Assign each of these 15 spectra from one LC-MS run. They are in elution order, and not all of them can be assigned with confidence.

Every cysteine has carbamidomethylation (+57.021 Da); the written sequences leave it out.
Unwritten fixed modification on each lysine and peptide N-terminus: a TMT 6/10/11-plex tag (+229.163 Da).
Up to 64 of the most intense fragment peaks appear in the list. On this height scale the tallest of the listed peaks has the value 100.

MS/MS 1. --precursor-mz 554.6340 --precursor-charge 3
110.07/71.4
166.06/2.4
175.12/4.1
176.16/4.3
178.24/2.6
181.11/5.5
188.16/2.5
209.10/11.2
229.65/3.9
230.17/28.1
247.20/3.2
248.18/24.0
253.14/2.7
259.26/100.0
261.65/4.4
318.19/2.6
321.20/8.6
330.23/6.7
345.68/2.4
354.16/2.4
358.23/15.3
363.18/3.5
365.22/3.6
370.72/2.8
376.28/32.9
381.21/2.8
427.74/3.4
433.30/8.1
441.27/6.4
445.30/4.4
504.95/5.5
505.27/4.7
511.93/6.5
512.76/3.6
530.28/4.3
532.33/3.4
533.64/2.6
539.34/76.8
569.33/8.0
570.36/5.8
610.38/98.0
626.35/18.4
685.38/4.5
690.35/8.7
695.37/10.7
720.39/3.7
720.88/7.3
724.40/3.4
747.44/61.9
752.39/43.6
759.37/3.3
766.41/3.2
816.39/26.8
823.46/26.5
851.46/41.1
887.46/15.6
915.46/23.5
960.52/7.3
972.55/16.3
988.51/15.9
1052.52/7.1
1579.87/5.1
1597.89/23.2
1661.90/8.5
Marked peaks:
  376.28 y1 +K
  539.34 y2 +Y
  610.38 y3 +A
  747.44 y4 +H
  972.55 y7 +S[Dehydrated]GV
  358.23 b1 +Q
  505.27 b2 +M[Oxidation]
  690.35 b4 +QG
  759.37 b5 +S[Dehydrated]
  816.39 b6 +G
  915.46 b7 +V
  1052.52 b8 +H
  441.27 b2-CH4SO
  569.33 b3-CH4SO
  626.35 b4-CH4SO
  695.37 b5-CH4SO
  752.39 b6-CH4SO
  851.46 b7-CH4SO
  988.51 b8-CH4SO
  330.23 a1
  887.46 a7
  181.11 internal-HA-CO
  209.10 internal-HA
  363.18 internal-S[Dehydrated]GVH
  110.07 imm H
  230.17 tag ion
Best match: QM[Oxidation]QGS[Dehydrated]GVHAYK [good, 85%] or something else [speculative, 15%]
Theoretical neutral mass: 1660.8761 Da; Mass error: +2.4 ppm; Explained intensity: 67%; Backbone bonds with an ion: 9 of 10; Protein: Catalase X (katX, P94377)

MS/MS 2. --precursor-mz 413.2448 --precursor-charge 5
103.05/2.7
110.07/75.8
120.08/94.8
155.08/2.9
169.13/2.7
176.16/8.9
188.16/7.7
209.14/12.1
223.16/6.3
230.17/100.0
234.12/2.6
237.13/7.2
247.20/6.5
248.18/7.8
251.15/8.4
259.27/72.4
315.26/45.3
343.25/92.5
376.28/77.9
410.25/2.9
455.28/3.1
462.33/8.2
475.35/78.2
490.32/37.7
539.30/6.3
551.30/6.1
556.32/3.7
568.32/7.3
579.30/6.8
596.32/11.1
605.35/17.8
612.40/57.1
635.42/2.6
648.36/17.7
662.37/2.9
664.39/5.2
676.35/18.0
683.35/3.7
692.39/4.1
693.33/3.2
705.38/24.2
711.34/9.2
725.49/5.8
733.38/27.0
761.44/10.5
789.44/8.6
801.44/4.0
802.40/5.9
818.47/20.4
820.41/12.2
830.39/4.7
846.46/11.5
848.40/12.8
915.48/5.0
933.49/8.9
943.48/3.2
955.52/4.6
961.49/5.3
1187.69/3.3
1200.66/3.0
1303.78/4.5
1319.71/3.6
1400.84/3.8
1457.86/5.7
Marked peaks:
  376.28 y1 +K
  475.35 y2 +V
  612.40 y3 +H
  725.49 y4 +L
  1303.78 y9
  1400.84 y10 +P
  1457.86 y11 +G
  343.25 b1 +L
  490.32 b2 +F
  605.35 b3 +N[Deamidated]
  662.37 b4 +G
  1200.66 b9
  1187.69 y8-NH3
  1319.71 b10-H2O
  315.26 a1
  462.33 a2
  155.08 internal-GP
  209.14 internal-HV-CO
  223.16 internal-HL-CO
  237.13 internal-HV
  251.15 internal-HL
  410.25 internal-GPVR
  539.30 internal-PVRGE
  676.35 internal-PVRGEH
  110.07 imm H
  120.08 imm F
  230.17 tag ion
Best match: LFN[Deamidated]GPVRGEHLHVK [tentative, 50%] or LFN[Deamidated]GPVRGEHIHVK [tentative, 50%]

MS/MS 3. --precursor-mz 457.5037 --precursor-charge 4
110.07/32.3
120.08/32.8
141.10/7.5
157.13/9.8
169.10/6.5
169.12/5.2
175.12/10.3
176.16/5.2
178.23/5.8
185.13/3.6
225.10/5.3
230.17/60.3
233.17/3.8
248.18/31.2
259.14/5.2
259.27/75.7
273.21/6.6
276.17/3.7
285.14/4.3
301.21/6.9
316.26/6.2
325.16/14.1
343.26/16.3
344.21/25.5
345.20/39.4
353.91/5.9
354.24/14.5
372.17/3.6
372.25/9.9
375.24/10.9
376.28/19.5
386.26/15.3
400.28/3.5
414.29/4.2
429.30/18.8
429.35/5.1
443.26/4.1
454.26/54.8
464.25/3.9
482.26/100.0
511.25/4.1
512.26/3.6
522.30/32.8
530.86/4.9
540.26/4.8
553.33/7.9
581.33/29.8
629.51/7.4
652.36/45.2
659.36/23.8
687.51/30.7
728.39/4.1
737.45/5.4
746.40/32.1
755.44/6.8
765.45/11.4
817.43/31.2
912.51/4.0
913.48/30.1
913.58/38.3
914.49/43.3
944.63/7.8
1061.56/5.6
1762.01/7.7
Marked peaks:
  175.12 y1 +R
  276.17 y2 +T
  375.24 y3 +V
  522.30 y4 +F
  659.36 y5 +H
  746.40 y6 +S
  817.43 y7 +A
  914.49 y8 +P
  1061.56 y9 +F
  345.20 b1 +D
  482.26 b2 +H
  581.33 b3 +V
  652.36 b4 +A
  765.45 b5 +I
  912.51 b6 +F
  259.14 y2-NH3
  728.39 y6-H2O
  464.25 b2-H2O
  454.26 a2
  553.33 a3
  737.45 a5
  141.10 internal-PA-CO
  157.13 internal-AI-CO
  169.10 internal-PA
  185.13 internal-AI
  225.10 internal-SH
  285.14 internal-HF
  372.17 internal-SHF
  540.26 internal-PASHF
  110.07 imm H
  120.08 imm F
  230.17 tag ion
Best match: DHVAIFPASHFVTR with an M+1 precursor [firm, 99%]
Theoretical neutral mass: 1824.9838 Da; Explained intensity: 60%; Backbone bonds with an ion: 13 of 13; Protein: UvrABC system protein B (uvrB, P37954)

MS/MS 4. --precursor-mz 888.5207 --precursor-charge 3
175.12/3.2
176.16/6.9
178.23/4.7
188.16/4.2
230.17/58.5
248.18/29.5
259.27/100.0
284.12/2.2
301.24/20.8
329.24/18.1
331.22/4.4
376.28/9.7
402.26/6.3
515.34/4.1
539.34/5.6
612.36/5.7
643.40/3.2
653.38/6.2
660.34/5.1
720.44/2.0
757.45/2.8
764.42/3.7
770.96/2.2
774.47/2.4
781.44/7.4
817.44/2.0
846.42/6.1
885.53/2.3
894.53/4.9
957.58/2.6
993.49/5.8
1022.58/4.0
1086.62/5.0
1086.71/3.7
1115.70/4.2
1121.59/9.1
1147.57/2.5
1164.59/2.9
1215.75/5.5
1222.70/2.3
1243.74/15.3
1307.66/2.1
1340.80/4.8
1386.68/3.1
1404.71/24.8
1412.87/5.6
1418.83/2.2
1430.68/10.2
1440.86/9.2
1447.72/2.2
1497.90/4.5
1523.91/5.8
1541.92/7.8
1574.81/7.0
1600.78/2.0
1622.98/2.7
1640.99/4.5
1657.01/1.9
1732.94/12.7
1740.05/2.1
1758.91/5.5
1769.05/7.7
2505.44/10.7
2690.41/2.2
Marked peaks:
  376.28 y1 +K
  539.34 y2 +Y
  653.38 y3 +N
  781.44 y4 +Q
  894.53 y5 +I
  1022.58 y6 +Q
  1222.70 y8 +TV
  1418.83 y10 +PV
  331.22 b1 +T
  402.26 b2 +A
  515.34 b3 +L
  643.40 b4 +Q
  757.45 b5 +N
  1243.74 b7 +KE
  1340.80 b8 +P
  720.44 b9²⁺ +V
  770.96 b10²⁺ +T
  764.42 y4-NH3
  1215.75 a7
  230.17 tag ion
Best match: TALQNKEPVTVQIQNYK with an M+2 precursor [firm, 99%]
Theoretical neutral mass: 2660.5470 Da; Explained intensity: 29%; Backbone bonds with an ion: 15 of 16; Protein: Blue-light photoreceptor (pfyP, O34627)

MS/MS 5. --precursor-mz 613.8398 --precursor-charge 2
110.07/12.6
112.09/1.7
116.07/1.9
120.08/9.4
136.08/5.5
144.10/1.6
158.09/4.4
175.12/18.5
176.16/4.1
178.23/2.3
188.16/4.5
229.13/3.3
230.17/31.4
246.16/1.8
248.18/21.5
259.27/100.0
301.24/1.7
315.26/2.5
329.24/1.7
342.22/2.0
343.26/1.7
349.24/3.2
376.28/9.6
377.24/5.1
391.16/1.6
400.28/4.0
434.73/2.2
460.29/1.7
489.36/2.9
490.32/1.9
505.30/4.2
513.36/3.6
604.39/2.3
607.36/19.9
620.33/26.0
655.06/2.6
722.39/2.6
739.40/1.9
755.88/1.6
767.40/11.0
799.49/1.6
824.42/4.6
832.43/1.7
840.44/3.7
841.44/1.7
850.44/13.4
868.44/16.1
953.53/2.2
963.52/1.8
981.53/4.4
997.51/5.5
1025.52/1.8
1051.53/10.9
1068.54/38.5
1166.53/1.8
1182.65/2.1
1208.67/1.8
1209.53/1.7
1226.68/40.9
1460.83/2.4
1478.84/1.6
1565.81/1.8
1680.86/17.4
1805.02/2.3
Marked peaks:
  175.12 y1 +R
  246.16 y2 +A
  460.29 y4 +TL
  607.36 y5 +F
  722.39 y6 +D
  850.44 y7 +Q
  377.24 b1 +F
  505.30 b2 +Q
  620.33 b3 +D
  767.40 b4 +F
  868.44 b5 +T
  981.53 b6 +L
  158.09 y1-NH3
  229.13 y2-NH3
  342.22 y3-NH3
  832.43 y7-H2O
  963.52 b6-H2O
  349.24 a1
  739.40 a4
  840.44 a5
  953.53 a6
  1226.68 p
  391.16 internal-QDF
  112.09 imm R-NH3
  120.08 imm F
  230.17 tag ion
Best match: FQDFTLAR [firm, 99%]
Theoretical neutral mass: 1225.6658 Da; Mass error: -0.6 ppm; Explained intensity: 45%; Backbone bonds with an ion: 7 of 7; Protein: Spore coat protein S (cotS, P46914)

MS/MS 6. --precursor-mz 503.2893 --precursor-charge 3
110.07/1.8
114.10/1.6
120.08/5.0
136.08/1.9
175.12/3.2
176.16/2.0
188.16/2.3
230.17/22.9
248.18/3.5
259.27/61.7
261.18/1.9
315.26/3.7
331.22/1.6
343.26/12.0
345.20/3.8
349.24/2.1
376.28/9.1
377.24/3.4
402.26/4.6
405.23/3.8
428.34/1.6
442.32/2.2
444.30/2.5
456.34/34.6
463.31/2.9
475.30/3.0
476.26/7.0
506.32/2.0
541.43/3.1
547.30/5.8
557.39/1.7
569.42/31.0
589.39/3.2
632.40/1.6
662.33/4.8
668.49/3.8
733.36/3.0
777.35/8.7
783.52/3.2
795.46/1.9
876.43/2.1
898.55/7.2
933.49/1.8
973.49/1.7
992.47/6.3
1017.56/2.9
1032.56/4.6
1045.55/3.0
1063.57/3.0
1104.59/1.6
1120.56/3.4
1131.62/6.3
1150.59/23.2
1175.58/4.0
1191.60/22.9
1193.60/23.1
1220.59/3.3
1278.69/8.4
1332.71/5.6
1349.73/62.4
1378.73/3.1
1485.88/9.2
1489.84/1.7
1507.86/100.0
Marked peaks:
  376.28 y1 +K
  463.31 y2 +S
  933.49 y6
  1032.56 y7 +V
  1131.62 y8 +V
  377.24 b1 +F
  632.40 b4 +VVG
  795.46 b5 +Y
  1045.55 b7 +VE[Cation:Na]
  349.24 a1
  1017.56 a7
  1507.86 p
  120.08 imm F
  136.08 imm Y
  230.17 tag ion
Best match: FVVGYVESK, carrying a sodium ion in place of a proton (+21.982 Da) at an undetermined site [tentative, 40%] or something else [tentative, 60%]

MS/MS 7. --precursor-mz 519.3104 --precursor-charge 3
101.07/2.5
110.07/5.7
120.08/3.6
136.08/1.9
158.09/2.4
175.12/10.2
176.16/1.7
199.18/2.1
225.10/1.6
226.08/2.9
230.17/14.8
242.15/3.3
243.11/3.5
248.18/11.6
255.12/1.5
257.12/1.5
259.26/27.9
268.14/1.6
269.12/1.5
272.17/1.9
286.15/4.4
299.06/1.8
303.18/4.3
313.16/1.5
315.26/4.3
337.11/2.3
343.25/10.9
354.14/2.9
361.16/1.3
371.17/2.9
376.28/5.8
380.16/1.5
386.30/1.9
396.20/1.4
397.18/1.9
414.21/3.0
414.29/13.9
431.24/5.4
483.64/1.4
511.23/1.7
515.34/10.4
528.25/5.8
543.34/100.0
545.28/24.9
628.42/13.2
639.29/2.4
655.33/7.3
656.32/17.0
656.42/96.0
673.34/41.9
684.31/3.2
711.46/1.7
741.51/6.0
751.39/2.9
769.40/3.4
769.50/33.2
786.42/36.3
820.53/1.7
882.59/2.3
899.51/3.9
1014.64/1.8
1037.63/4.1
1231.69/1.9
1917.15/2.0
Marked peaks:
  175.12 y1 +R
  303.18 y2 +Q
  431.24 y3 +Q
  545.28 y4 +N
  673.34 y5 +Q
  786.42 y6 +I
  899.51 y7 +I
  343.25 b1 +L
  414.29 b2 +A
  543.34 b3 +E
  656.42 b4 +L
  769.50 b5 +I
  882.59 b6 +I
  158.09 y1-NH3
  286.15 y2-NH3
  414.21 y3-NH3
  528.25 y4-NH3
  656.32 y5-NH3
  769.40 y6-NH3
  315.26 a1
  386.30 a2
  515.34 a3
  628.42 a4
  741.51 a5
  242.15 internal-IQ
  243.11 internal-QN
  257.12 internal-QQ
  371.17 internal-QNQ
  101.07 imm Q
  230.17 tag ion
Best match: LAELIIQNQQR with an M+1 precursor [firm, 99%]
Theoretical neutral mass: 1553.9092 Da; Explained intensity: 80%; Backbone bonds with an ion: 10 of 10; Protein: Putative ribosomal N-acetyltransferase YdaF (ydaF, P96579)

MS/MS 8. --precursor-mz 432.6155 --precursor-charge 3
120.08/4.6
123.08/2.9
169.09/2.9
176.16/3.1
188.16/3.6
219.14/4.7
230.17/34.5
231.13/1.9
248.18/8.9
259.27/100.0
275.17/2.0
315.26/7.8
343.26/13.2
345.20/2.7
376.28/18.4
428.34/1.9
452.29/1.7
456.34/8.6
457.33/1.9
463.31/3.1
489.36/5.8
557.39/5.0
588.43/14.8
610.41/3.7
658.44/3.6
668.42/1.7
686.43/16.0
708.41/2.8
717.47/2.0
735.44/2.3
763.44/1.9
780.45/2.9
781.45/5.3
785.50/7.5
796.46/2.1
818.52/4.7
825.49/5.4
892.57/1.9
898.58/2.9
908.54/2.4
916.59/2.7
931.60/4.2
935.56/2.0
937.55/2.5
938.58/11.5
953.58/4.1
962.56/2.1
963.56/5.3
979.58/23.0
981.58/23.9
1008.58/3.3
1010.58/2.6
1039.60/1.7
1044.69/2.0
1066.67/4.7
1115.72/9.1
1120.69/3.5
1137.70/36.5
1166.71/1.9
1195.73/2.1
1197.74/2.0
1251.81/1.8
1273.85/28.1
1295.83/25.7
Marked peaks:
  376.28 y1 +K
  489.36 y2 +I
  588.43 y3 +V
  953.58 y6 +ITE[Cation:Na]
  343.26 b1 +L
  456.34 b2 +I
  557.39 b3 +T
  708.41 b4 +E[Cation:Na]
  315.26 a1
  428.34 a2
  1295.83 p
  230.17 tag ion
Best match: LITEVIK and a sodium ion in place of a proton (+21.982 Da), position not fixed by the fragments [good, 90%]
Protein: Putative aminopeptidase YsdC (ysdC, P94521)

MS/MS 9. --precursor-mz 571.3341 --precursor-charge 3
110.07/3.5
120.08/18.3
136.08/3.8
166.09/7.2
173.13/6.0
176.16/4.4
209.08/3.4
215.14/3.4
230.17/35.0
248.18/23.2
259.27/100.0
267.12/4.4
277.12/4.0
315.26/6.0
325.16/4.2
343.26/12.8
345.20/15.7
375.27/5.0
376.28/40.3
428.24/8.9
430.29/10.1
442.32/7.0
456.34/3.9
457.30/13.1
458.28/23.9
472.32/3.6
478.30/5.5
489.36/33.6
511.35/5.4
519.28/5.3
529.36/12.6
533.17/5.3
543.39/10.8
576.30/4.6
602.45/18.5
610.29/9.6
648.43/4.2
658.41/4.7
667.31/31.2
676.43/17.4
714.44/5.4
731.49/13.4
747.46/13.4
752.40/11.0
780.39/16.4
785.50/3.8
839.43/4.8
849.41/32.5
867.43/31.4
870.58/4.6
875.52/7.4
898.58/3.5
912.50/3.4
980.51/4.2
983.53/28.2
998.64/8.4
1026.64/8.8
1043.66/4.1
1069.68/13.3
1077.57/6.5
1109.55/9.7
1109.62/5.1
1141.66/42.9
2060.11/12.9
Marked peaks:
  376.28 y1 +K
  489.36 y2 +L
  602.45 y3 +L
  731.49 y4 +E
  610.29 b3 +YGC
  667.31 b4 +G
  780.39 b5 +L
  867.43 b6 +S
  980.51 b7 +I
  1109.55 b8 +E
  457.30 y6-H2O²⁺
  849.41 b6-H2O
  752.40 a5
  839.43 a6
  136.08 imm Y
  230.17 tag ion
Best match: YGCGLSIELLK with an M+1 precursor [firm, 99%]
Theoretical neutral mass: 1709.9792 Da; Explained intensity: 37%; Backbone bonds with an ion: 8 of 10; Protein: Putative aminopeptidase YtoP (ytoP, O34924)

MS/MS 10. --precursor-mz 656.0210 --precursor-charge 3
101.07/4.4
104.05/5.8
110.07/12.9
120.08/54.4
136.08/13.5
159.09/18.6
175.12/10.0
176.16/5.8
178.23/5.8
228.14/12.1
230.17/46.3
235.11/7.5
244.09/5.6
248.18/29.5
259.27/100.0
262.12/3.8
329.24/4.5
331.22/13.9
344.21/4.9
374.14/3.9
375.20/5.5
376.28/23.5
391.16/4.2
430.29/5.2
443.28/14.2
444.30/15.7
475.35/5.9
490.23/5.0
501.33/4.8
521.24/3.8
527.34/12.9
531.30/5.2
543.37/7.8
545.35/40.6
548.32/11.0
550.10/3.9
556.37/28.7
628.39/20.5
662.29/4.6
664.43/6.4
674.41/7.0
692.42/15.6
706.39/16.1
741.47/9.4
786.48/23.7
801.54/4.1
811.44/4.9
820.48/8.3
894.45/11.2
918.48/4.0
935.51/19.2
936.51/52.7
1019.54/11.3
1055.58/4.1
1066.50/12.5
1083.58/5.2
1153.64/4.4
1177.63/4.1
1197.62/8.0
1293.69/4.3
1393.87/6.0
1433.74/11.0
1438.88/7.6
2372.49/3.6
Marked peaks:
  175.12 y1 +R
  548.32 y4 +PYI
  706.39 y6 +GT
  894.45 y8 +GM
  1066.50 y10 +GD
  344.21 b1 +N
  443.28 b2 +V
  556.37 b3 +I
  786.48 b5 +VM
  531.30 y4-NH3
  104.05 imm M
  136.08 imm Y
  230.17 tag ion
Best match: NVIVMIGDGMGTPYIR with an M+1 precursor [firm, 99%]
Theoretical neutral mass: 1964.0426 Da; Explained intensity: 24%; Backbone bonds with an ion: 9 of 15; Protein: Alkaline phosphatase 4 (phoA, P19406)

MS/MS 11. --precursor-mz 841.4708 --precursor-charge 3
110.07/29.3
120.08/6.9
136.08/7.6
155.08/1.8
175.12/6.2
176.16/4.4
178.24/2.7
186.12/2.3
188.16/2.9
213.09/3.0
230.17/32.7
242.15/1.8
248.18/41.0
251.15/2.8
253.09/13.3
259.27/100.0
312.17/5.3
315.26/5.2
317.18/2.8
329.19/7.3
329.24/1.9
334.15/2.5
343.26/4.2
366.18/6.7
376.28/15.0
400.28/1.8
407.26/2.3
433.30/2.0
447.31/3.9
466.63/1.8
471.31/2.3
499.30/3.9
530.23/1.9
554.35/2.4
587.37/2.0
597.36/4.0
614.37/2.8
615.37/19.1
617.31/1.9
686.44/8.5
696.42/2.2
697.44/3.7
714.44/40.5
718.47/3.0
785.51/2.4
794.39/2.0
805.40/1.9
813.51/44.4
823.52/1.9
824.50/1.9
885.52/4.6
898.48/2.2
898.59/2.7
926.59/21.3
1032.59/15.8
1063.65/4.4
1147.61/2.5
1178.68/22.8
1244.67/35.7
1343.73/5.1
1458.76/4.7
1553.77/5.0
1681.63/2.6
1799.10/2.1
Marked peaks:
  175.12 y1 +R
  329.19 y3 +PG
  499.30 y5 +GI
  697.44 y7 +VV
  885.52 y9 +ST
  1032.59 y10 +F
  1147.61 y11 +D
  1244.67 y12 +P
  1343.73 y13 +V
  1458.76 y14 +D
  343.26 b1 +I
  400.28 b2 +G
  471.31 b3 +A
  615.37 b5 +GS
  714.44 b6 +V
  813.51 b7 +V
  926.59 b8 +L
  1063.65 b9 +H
  1178.68 b10 +D
  312.17 y3-NH3
  597.36 b5-H2O
  696.42 b6-H2O
  315.26 a1
  587.37 a5
  686.44 a6
  785.51 a7
  898.59 a8
  155.08 internal-PG
  213.09 internal-PD
  251.15 internal-LH
  253.09 internal-HD
  366.18 internal-LHD
  110.07 imm H
  120.08 imm F
  230.17 tag ion
Best match: IGAGSVVLHDVPDFSTVVGIPGR with an M+1 precursor [firm, 99%]
Theoretical neutral mass: 2520.3903 Da; Explained intensity: 63%; Backbone bonds with an ion: 17 of 22; Protein: Serine acetyltransferase (cysE, Q06750)

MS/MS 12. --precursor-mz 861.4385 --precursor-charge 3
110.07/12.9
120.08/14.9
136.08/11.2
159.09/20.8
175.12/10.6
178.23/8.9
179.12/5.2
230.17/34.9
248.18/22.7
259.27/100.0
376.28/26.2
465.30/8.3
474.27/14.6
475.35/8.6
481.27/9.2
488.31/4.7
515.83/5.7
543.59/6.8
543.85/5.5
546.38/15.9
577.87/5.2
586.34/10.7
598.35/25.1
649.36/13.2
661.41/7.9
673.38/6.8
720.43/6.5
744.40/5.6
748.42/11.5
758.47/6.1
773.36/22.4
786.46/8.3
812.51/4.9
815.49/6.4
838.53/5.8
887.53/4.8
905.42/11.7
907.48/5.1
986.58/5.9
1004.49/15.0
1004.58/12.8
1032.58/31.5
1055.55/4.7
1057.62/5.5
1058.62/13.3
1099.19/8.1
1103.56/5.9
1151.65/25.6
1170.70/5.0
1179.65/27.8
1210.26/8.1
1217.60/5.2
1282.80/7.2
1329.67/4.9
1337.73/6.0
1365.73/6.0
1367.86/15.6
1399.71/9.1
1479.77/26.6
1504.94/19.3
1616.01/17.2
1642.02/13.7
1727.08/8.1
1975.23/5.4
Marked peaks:
  175.12 y1 +R
  474.27 y4 +EVA
  905.42 y7 +NW[Oxidation]D
  1004.49 y8 +V
  1103.56 y9 +V
  1217.60 y10 +N
  598.35 b3 +RPD
  481.27 b6²⁺ +YIS
  1032.58 b7 +A
  1179.65 b8 +F
  1365.73 b9 +W
  1479.77 b10 +N
  773.36 y6-H2O
  1004.58 a7
  1151.65 a8
  1337.73 a9
  120.08 imm F
  136.08 imm Y
  159.09 imm W
  230.17 tag ion
Best match: RPDYISAFWNVVNW[Oxidation]DEVAR [fair, 70%] or something else [speculative, 30%]

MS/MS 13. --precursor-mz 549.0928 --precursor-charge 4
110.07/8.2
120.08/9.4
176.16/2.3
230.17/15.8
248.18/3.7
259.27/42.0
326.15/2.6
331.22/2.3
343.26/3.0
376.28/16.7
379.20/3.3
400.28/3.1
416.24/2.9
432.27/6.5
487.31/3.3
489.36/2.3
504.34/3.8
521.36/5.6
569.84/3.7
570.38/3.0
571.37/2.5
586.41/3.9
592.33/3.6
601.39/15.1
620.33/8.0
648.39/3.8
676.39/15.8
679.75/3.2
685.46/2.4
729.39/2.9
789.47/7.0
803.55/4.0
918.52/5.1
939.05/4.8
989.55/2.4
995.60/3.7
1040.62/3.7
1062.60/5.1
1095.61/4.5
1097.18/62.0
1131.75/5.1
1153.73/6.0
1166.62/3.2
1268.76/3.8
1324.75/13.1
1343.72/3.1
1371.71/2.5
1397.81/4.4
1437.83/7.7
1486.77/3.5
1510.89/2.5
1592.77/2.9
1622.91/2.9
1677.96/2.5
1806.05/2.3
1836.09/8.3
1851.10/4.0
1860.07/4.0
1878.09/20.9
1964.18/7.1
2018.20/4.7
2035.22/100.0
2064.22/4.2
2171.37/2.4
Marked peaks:
  376.28 y1 +K
  1131.75 y6
  1397.81 y8 +E[Cation:Na]D
  1510.89 y9 +I
  1851.10 y13
  343.26 b1 +L
  400.28 b2 +G
  570.38 b4 +LG
  1062.60 b8
  487.31 y2-H2O
  1097.18 p²⁺
  230.17 tag ion
Best match: LGLGLIEDIKGVEK with a sodium ion in place of a proton (+21.982 Da) (unlocalised) [tentative, 40%] or something else [tentative, 60%]

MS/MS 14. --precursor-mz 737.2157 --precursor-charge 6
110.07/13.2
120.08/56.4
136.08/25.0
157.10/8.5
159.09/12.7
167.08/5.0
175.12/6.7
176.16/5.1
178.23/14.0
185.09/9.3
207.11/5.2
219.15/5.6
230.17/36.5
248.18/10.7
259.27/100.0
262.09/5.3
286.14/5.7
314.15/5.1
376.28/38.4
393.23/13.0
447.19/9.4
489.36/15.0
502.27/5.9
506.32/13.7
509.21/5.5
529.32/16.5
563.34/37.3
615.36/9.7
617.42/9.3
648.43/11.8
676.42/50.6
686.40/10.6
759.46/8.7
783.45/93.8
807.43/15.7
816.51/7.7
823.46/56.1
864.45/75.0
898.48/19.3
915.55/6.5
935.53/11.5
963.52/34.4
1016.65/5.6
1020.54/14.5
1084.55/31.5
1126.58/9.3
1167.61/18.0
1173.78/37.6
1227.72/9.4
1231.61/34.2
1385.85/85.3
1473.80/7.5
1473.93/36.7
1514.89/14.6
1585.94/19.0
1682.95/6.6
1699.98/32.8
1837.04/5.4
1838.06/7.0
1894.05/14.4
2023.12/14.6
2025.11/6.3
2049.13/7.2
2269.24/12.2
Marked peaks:
  376.28 y1 +K
  489.36 y2 +I
  617.42 y3 +Q
  816.51 y5 +AQ
  1173.78 y6 +K
  1385.85 y8 +PD
  1514.89 y9 +E
  1585.94 y10 +A
  529.32 y10³⁺
  1699.98 y11 +N
  1837.04 y12 +H
  1894.05 y13 +G
  2023.12 y14 +E
  2269.24 y16 +FV
  393.23 b1 +Y
  506.32 b2 +I
  563.34 b3 +G
  676.42 b4 +I
  823.46 b5 +M[Oxidation]
  1682.95 y11-NH3
  759.46 b5-CH4SO
  648.43 a4
  157.10 internal-GV
  167.08 internal-PS-H2O
  185.09 internal-PS
  286.14 internal-VEG
  110.07 imm H
  120.08 imm F
  136.08 imm Y
  230.17 tag ion
  1838.06 y12 13C
Best match: YIGIM[Oxidation]MN[Deamidated]FFGVPSFEGIFVEGHNAEPDKAQQIK [fair, 70%] or YIGIM[Oxidation]MNFFGVPSFEGIFVEGHNAEPDKAQQIK with an M+1 precursor [speculative, 20%]
Protein: FMN dependent NADH:quinone oxidoreductase (azoRB, A0AAP2PZH6)

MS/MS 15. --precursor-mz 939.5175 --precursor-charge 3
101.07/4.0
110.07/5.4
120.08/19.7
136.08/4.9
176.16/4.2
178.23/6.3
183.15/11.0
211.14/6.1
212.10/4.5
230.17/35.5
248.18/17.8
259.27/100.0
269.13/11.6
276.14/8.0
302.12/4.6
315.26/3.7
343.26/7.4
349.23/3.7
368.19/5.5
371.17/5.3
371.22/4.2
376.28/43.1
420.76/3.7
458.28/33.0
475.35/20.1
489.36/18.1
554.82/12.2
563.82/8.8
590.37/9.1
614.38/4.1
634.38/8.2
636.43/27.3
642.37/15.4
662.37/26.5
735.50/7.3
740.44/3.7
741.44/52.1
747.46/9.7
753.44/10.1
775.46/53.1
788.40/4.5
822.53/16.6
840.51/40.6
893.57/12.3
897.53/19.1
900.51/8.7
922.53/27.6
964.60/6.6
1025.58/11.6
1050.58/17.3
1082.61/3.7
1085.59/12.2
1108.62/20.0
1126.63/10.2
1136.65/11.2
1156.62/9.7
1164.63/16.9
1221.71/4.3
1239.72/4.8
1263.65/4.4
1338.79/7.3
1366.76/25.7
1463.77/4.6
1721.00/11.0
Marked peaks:
  376.28 y1 +K
  489.36 y2 +I
  636.43 y3 +F
  735.50 y4 +V
  822.53 y5 +S
  893.57 y6 +A
  964.60 y7 +A
  343.26 b1 +L
  458.28 b2 +N[Deamidated]
  662.37 b4 +GF
  775.46 b5 +I
  922.53 b6 +F
  1050.58 b7 +Q
  1164.63 b8 +N
  315.26 a1
  634.38 a4
  747.46 a5
  101.07 imm Q
  120.08 imm F
  230.17 tag ion
Best match: LN[Deamidated]GFIFQNVSLSENGAASVFIK with an M+2 precursor [good, 85%] or something else [speculative, 15%]
Theoretical neutral mass: 2813.5369 Da; Explained intensity: 41%; Backbone bonds with an ion: 14 of 21; Protein: Bifunctional oligoribonuclease and PAP phosphatase NrnA (nrnA, O34600)

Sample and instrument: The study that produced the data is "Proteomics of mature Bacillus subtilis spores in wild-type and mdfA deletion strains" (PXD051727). Origin (species): Bacillus subtilis PY79. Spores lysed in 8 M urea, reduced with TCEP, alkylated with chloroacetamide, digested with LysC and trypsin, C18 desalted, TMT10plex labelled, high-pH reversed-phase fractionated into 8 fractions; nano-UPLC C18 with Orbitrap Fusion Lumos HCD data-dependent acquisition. Sample conditions: strain: PY79; material: mature spores; extract: high pH reversed-phase peptide fraction; fraction: 6. The digesting enzyme was trypsin.